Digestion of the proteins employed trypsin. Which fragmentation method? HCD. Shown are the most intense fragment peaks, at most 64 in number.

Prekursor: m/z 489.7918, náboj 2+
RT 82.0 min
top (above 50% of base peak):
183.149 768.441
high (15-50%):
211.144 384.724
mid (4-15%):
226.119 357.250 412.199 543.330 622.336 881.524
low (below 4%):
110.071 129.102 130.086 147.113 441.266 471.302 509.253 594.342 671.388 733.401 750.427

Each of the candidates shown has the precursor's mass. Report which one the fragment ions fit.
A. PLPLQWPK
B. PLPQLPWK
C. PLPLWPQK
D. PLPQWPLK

Final answer: D, PLPQWPLK. Series b and y, matched ions: 7 for A, 8 for B, 7 for C and 10 for D.

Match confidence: 99%
Annotated peaks:
129.102 → y1-H2O
130.086 → y1-NH3
147.113 → y1
183.149 → a2
211.144 → b2
226.119 → int PQ
357.250 → y3
384.724 → y6++
412.199 → int PQW
441.266 → y7++
509.253 → int PQWP
543.330 → y4
594.342 → a5
622.336 → b5
671.388 → y5
768.441 → y6
881.524 → y7